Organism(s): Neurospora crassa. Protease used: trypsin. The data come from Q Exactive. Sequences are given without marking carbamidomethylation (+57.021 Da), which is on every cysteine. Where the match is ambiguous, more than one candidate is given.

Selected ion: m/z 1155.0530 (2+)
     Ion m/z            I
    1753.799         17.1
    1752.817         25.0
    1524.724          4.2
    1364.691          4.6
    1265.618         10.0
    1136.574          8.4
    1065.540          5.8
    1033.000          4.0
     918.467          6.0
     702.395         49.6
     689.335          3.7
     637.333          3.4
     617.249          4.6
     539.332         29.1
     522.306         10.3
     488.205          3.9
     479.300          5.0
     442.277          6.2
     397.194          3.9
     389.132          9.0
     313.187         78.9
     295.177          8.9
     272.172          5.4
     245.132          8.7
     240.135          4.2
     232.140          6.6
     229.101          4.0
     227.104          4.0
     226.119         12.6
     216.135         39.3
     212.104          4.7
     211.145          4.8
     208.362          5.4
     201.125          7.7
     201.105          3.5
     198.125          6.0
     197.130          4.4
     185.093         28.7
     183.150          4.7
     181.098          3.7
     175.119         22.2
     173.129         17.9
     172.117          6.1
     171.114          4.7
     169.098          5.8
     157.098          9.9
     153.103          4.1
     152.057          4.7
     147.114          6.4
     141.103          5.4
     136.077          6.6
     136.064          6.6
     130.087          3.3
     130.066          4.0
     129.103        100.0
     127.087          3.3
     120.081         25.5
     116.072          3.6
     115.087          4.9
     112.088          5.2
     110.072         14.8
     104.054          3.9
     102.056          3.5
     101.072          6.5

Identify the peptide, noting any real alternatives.
MIPSKPMCVEAFTDYPPLGR, probability 0.90

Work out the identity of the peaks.
102.056 imm. E, 104.054 imm. M, 112.088 imm. R-17, 120.081 imm. F, 136.077 imm. Y, 175.119 y1, 232.140 y2, 245.132 b2, 295.177 int(PSK-18), 313.187 int(PSK), 389.132 int(PMC), 442.277 y4, 522.306 y5-17, 539.332 y5, 637.333 b6-17, 702.395 y6, 918.467 y8, 1033.000 y18^2+, 1065.540 y9, 1136.574 y10, 1265.618 y11, 1364.691 y12, 1524.724 y13, 1752.817 y15

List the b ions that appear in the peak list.
b2.

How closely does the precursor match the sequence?
Calc. m/z 1155.0600, error -6.0 ppm.

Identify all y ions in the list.
y1, y2, y4, y5, y6, y8, y9, y10, y11, y12, y13, y15 and y18.

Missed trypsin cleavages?
None.